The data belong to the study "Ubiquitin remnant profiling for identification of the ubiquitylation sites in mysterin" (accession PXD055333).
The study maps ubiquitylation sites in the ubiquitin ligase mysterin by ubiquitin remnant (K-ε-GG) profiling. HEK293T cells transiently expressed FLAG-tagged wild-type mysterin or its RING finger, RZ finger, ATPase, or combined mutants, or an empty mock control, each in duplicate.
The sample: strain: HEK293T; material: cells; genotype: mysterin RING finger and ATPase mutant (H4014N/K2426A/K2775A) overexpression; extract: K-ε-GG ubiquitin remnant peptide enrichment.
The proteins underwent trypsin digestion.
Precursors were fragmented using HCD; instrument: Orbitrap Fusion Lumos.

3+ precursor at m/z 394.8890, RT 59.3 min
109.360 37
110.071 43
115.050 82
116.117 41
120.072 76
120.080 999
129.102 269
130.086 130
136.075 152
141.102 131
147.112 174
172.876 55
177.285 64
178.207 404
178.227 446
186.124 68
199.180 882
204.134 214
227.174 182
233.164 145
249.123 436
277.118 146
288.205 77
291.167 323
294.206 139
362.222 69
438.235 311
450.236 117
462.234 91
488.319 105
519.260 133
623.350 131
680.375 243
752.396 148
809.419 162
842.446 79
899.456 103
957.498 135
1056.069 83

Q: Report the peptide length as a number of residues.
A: 9 residues long.

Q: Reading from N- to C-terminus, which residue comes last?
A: K (lysine).

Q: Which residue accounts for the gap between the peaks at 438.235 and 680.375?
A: That is a gap of 242.140, so it matches lysine (K) with a diglycine remnant of ubiquitin (residue mass 242.138).

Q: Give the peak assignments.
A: y1 (147.112), y2 (204.134), y3 (291.167), y4 (438.235), y5 (680.375), y6 (809.419), b2 (227.174), y1-H2O (129.102), y1-NH3 (130.086), y2-H2O (186.124), a2 (199.180), internal-FE-CO (249.123), internal-FE (277.118), internal-FEK[+114.0429] (519.260), imm(F) (120.080)

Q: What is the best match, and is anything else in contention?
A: LIFEK[+114.0429]FSGK, 0.99

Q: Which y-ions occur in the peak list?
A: y1, y2, y3, y4, y5 and y6.

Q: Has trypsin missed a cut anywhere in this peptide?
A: No.